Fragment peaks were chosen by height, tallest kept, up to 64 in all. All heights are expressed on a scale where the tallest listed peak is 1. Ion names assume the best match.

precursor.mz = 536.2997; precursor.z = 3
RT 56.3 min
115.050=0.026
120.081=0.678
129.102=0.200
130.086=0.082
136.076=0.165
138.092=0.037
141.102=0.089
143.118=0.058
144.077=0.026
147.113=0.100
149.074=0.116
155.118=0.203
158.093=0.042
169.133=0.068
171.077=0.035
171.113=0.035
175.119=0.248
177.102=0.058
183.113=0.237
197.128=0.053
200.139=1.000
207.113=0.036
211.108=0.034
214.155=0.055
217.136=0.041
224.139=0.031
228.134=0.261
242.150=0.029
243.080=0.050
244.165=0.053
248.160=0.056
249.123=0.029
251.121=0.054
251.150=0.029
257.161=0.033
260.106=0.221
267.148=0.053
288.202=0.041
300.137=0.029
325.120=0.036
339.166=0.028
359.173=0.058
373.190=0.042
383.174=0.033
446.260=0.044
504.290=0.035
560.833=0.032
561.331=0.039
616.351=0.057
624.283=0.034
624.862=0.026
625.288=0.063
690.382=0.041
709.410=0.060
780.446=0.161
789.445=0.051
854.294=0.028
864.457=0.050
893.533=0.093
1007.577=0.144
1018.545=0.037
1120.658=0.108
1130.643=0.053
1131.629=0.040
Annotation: 175.119 -> y1; 288.202 -> y2; 709.410 -> y5; 780.446 -> y6; 893.533 -> y7; 1007.577 -> y8; 504.290 -> y8++; 1120.658 -> y9; 560.833 -> y9++; 624.862 -> y10++; 690.382 -> y11++; 228.134 -> b2; 359.173 -> b3; 158.093 -> y1-NH3; 616.351 -> y10-NH3++; 211.108 -> b2-NH3; 200.139 -> a2; 214.155 -> int. QL-CO; 242.150 -> int. QL; 260.106 -> int. MQ; 373.190 -> int. LMQ; 561.331 -> y9++ 13C
Top hit: NLMQLNLAH(+57.02)NILR
Confidence: 0.70

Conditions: Sampled organism(s): Homo sapiens. Sample conditions: material: Achilles tendon biopsy; clinical group: acute Achilles tendon rupture; method: C18 nanoLC, Q Exactive HF, data-dependent HCD. Proteins were proteolysed with trypsin. Ion dissociation was performed by HCD.